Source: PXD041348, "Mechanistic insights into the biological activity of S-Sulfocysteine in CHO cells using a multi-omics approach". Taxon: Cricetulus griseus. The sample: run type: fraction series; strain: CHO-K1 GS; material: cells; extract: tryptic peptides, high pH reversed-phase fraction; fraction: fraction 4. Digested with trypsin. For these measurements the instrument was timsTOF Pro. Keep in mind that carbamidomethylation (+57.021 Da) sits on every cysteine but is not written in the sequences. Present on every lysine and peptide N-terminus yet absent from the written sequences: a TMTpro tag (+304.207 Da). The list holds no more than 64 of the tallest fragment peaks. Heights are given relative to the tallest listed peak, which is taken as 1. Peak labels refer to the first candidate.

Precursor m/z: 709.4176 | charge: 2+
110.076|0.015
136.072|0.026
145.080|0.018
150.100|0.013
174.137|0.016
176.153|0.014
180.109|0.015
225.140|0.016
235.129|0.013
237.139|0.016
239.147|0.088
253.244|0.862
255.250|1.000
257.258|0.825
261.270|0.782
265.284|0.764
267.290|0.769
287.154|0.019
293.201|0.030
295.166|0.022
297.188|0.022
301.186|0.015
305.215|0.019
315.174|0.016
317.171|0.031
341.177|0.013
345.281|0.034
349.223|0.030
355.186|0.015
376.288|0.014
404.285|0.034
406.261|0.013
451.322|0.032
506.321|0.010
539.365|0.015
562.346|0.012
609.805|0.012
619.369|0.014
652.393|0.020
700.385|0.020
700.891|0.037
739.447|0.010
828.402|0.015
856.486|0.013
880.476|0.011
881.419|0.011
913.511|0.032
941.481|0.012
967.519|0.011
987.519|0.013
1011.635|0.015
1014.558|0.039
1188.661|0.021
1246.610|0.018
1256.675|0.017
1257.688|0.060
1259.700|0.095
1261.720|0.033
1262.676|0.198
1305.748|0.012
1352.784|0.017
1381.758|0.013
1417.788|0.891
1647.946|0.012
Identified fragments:
451.322 → y1+ +K
652.393 → y3+ +NS
856.486 → y5+ +GF
913.511 → y6+ +G
1014.558 → y7+ +T
404.285 → b1+ +V
562.346 → b3+ +TG
619.369 → b4+ +G
880.476 → b6+ +FN
967.519 → b7+ +S
376.288 → a1+
305.215 → whole tag
Top hit: VTGGFNSK
Conf.: good, 90%
PTMs: only the fixed ones | Chemical formula: C51[13C]14H106N12[15N]4O18 | Theoretical neutral mass: 1416.8222 Da | Precursor mass error: -1.1 ppm | Bonds covered: 7 of 7 | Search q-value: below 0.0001 | Order taken from the database: none